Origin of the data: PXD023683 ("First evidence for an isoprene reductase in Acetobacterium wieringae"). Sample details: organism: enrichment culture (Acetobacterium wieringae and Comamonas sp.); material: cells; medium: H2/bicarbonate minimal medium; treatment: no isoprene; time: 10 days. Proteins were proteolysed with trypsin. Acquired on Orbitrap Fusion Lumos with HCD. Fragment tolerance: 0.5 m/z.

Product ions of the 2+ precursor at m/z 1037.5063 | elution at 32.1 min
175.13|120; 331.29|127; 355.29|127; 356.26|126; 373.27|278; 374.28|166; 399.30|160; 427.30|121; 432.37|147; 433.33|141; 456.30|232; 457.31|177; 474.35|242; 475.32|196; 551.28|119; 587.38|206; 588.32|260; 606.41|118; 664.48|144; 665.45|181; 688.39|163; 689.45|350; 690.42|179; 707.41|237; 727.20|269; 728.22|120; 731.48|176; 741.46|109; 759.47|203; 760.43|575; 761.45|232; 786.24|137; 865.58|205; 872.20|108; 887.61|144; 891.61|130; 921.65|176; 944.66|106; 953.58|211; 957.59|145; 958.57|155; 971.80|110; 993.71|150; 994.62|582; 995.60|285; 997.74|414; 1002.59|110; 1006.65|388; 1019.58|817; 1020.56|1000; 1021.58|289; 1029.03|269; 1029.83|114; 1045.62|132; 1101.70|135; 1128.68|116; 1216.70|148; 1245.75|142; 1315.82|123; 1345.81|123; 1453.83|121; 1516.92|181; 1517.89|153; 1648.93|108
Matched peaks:
| m/z | ion |
|---|---|
| 175.13 | y1 |
| 355.29 | y3-H2O |
| 373.27 | y3 |
| 399.30 | a4 |
| 427.30 | b4 |
| 587.38 | a6 |
| 921.65 | y17 2+ |
| 944.66 | y8 |
| 1045.62 | y9 |
| 1245.75 | y11 |
| 1516.92 | y14 |
| 1517.89 | y14 13C |
Likeliest peptide: MTGHMGDVTVTTQNLDVVR - good, 90%
PTMs: none
Calculated monoisotopic mass: 2072.9983 Da
Bonds covered: 8 of 18
Residues the ladder does not order: M1-T2, G3-H4, G6-V8, T9-V10, T12-D16